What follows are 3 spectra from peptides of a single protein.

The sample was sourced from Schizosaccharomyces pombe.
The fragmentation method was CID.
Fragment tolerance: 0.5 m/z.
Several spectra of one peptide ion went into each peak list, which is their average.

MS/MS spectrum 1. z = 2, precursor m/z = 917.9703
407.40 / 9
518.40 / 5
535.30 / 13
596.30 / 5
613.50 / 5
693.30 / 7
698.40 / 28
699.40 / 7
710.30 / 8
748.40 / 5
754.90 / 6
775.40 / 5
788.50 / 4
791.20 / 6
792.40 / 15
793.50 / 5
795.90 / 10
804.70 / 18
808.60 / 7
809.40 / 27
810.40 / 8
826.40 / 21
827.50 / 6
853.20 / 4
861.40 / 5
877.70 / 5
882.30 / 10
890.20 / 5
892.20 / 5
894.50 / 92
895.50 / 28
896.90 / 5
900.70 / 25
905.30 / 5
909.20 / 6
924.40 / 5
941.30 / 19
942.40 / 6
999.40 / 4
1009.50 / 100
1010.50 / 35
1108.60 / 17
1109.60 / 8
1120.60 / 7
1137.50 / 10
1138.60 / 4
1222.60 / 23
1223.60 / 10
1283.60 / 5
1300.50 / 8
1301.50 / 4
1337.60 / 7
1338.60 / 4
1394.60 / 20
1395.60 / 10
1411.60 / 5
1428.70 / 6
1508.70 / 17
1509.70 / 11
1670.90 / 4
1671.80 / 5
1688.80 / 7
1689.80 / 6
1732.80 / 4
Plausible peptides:
1. INVNGDNVDPVYQFLK [99%]
Fragment annotation:
407.40 / 9 (y3)
518.40 / 5 (?)
535.30 / 13 (y4)
596.30 / 5 (b6-NH3)
613.50 / 5 (?)
693.30 / 7 (?)
698.40 / 28 (y5)
699.40 / 7 (?)
710.30 / 8 (b7-NH3)
748.40 / 5 (?)
754.90 / 6 (y13++)
775.40 / 5 (?)
788.50 / 4 (?)
791.20 / 6 (?)
792.40 / 15 (?)
793.50 / 5 (?)
795.90 / 10 (y14-H2O++ or y14-NH3++)
804.70 / 18 (y14++)
808.60 / 7 (?)
809.40 / 27 (b8-NH3)
810.40 / 8 (b8-NH3 isotope)
826.40 / 21 (b8)
827.50 / 6 (b8 isotope)
853.20 / 4 (?)
861.40 / 5 (y15++)
877.70 / 5 (?)
882.30 / 10 (?)
890.20 / 5 (?)
892.20 / 5 (?)
894.50 / 92 (y7)
895.50 / 28 (y7 isotope)
896.90 / 5 (?)
900.70 / 25 (?)
905.30 / 5 (?)
909.20 / 6 (?)
924.40 / 5 (b9-NH3)
941.30 / 19 (b9)
942.40 / 6 (b9 isotope)
999.40 / 4 (?)
1009.50 / 100 (y8)
1010.50 / 35 (y8 isotope)
1108.60 / 17 (y9)
1109.60 / 8 (?)
1120.60 / 7 (b11-NH3)
1137.50 / 10 (b11)
1138.60 / 4 (b11 isotope)
1222.60 / 23 (y10)
1223.60 / 10 (y10 isotope)
1283.60 / 5 (b12-NH3)
1300.50 / 8 (b12)
1301.50 / 4 (b12 isotope)
1337.60 / 7 (y11)
1338.60 / 4 (y11 isotope)
1394.60 / 20 (y12)
1395.60 / 10 (y12 isotope)
1411.60 / 5 (b13-NH3)
1428.70 / 6 (b13)
1508.70 / 17 (y13)
1509.70 / 11 (y13 isotope)
1670.90 / 4 (b15-H2O)
1671.80 / 5 (b15-NH3)
1688.80 / 7 (b15)
1689.80 / 6 (b15 isotope)
1732.80 / 4 (?)

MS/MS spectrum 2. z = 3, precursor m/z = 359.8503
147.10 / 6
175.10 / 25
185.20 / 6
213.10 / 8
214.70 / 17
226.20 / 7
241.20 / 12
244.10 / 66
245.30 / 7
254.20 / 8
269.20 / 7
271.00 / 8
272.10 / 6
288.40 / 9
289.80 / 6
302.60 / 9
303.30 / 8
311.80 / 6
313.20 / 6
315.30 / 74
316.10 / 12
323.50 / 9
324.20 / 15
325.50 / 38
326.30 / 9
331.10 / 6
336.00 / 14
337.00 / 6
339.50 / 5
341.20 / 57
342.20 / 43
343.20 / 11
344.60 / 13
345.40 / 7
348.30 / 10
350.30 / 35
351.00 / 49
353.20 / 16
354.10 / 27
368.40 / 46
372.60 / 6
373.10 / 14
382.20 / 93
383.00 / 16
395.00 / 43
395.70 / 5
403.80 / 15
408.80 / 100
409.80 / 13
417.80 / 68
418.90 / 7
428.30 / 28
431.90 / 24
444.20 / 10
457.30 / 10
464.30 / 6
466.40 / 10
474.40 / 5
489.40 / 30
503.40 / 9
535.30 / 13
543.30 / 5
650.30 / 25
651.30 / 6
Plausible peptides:
1. SHFYDLAPK [99%]
Fragment annotation:
147.10 / 6 (y1)
175.10 / 25 (?)
185.20 / 6 (?)
213.10 / 8 (?)
214.70 / 17 (y4++)
226.20 / 7 (y2-H2O)
241.20 / 12 (?)
244.10 / 66 (y2)
245.30 / 7 (?)
254.20 / 8 (?)
269.20 / 7 (?)
271.00 / 8 (?)
272.10 / 6 (?)
288.40 / 9 (?)
289.80 / 6 (?)
302.60 / 9 (?)
303.30 / 8 (?)
311.80 / 6 (?)
313.20 / 6 (?)
315.30 / 74 (y3)
316.10 / 12 (?)
323.50 / 9 (?)
324.20 / 15 (?)
325.50 / 38 (b5++)
326.30 / 9 (?)
331.10 / 6 (?)
336.00 / 14 (?)
337.00 / 6 (?)
339.50 / 5 (?)
341.20 / 57 (?)
342.20 / 43 (?)
343.20 / 11 (?)
344.60 / 13 (?)
345.40 / 7 (?)
348.30 / 10 (?)
350.30 / 35 (?)
351.00 / 49 (?)
353.20 / 16 (?)
354.10 / 27 (?)
368.40 / 46 (?)
372.60 / 6 (?)
373.10 / 14 (?)
382.20 / 93 (b6++)
383.00 / 16 (?)
395.00 / 43 (?)
395.70 / 5 (?)
403.80 / 15 (?)
408.80 / 100 (?)
409.80 / 13 (?)
417.80 / 68 (b7++)
418.90 / 7 (?)
428.30 / 28 (y4)
431.90 / 24 (?)
444.20 / 10 (?)
457.30 / 10 (?)
464.30 / 6 (?)
466.40 / 10 (b8++)
474.40 / 5 (?)
489.40 / 30 (?)
503.40 / 9 (?)
535.30 / 13 (b4)
543.30 / 5 (y5)
650.30 / 25 (b5)
651.30 / 6 (b5 isotope)

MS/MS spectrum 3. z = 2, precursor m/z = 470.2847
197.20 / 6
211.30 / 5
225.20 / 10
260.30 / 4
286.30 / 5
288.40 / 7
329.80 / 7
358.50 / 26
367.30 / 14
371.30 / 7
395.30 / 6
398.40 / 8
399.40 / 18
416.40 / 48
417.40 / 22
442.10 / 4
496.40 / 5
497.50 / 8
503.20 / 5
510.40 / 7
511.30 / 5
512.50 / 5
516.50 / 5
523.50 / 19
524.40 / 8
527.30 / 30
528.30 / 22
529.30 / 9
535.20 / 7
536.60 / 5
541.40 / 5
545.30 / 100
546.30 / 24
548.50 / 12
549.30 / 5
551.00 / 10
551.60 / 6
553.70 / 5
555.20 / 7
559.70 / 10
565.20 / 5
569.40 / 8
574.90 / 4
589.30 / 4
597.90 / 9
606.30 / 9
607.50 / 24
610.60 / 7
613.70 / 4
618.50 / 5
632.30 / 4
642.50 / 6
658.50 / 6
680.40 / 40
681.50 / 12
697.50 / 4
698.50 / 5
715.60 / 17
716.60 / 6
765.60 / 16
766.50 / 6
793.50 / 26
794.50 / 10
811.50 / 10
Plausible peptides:
1. Q[-17.0265]LGLERIK [99%]
Fragment annotation:
197.20 / 6 (a2)
211.30 / 5 (?)
225.20 / 10 (b2)
260.30 / 4 (y2)
286.30 / 5 (?)
288.40 / 7 (?)
329.80 / 7 (y5++)
358.50 / 26 (y6++)
367.30 / 14 (a4)
371.30 / 7 (?)
395.30 / 6 (b4)
398.40 / 8 (y3-H2O)
399.40 / 18 (y3-NH3)
416.40 / 48 (y3)
417.40 / 22 (?)
442.10 / 4 (?)
496.40 / 5 (?)
497.50 / 8 (?)
503.20 / 5 (?)
510.40 / 7 (?)
511.30 / 5 (?)
512.50 / 5 (?)
516.50 / 5 (?)
523.50 / 19 (?)
524.40 / 8 (?)
527.30 / 30 (?)
528.30 / 22 (?)
529.30 / 9 (?)
535.20 / 7 (?)
536.60 / 5 (?)
541.40 / 5 (?)
545.30 / 100 (y4)
546.30 / 24 (y4 isotope)
548.50 / 12 (?)
549.30 / 5 (?)
551.00 / 10 (?)
551.60 / 6 (?)
553.70 / 5 (?)
555.20 / 7 (?)
559.70 / 10 (?)
565.20 / 5 (?)
569.40 / 8 (?)
574.90 / 4 (?)
589.30 / 4 (?)
597.90 / 9 (?)
606.30 / 9 (?)
607.50 / 24 (?)
610.60 / 7 (?)
613.70 / 4 (?)
618.50 / 5 (?)
632.30 / 4 (?)
642.50 / 6 (?)
658.50 / 6 (y5)
680.40 / 40 (b6)
681.50 / 12 (b6 isotope)
697.50 / 4 (y6-H2O)
698.50 / 5 (y6-NH3)
715.60 / 17 (y6)
716.60 / 6 (y6 isotope)
765.60 / 16 (?)
766.50 / 6 (?)
793.50 / 26 (b7)
794.50 / 10 (b7 isotope)
811.50 / 10 (?)

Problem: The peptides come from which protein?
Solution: Glutathione peroxidase-like peroxiredoxin gpx1 (gpx1, O59858).

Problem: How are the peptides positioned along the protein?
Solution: SHFYDLAPK (2-10), INVNGDNVDPVYQFLK (96-111), QLGLERIK (116-123).

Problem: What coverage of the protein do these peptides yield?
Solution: They account for 33 of the protein's 158 residues (21%).